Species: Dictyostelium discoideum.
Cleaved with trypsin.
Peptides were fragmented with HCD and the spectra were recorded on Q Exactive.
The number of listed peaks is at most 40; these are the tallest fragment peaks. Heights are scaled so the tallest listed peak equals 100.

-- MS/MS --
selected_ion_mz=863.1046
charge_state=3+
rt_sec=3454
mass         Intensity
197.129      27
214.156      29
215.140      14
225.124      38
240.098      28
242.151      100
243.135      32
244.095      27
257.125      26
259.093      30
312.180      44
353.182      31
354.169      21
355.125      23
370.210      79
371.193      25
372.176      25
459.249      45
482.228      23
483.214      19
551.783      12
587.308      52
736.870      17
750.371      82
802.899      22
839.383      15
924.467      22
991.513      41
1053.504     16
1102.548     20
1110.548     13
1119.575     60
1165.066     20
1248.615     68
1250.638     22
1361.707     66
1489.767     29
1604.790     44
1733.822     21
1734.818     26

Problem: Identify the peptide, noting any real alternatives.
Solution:
* IQQIEELEN(deam)QLEQQLYQFHR (confidence 90%)
* IQQIEELENQ(deam)LEQQLYQFHR (confidence 5%)
Too few site-determining ions to place the modification firmly.

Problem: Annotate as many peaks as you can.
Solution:
214.16 a2
215.14 internal IE-28
225.12 b2-17
242.15 b2
243.14 internal IE
244.10 internal N(deam)Q
257.13 internal QQ
259.09 internal EE
312.18 y2
353.18 b3-17
354.17 internal IEE-18
370.21 b3
371.19 internal QIE
372.18 internal IEE
459.25 y3
551.78 y8-17(2+)
587.31 y4
736.87 y11-17(2+)
750.37 y5
802.90 y12(2+)
991.51 y7
1102.55 y8-17
1119.58 y8
1165.07 y18-17(2+)
1248.62 y9
1361.71 y10
1489.77 y11
1604.79 y12
1733.82 y13
1734.82 y13 iso1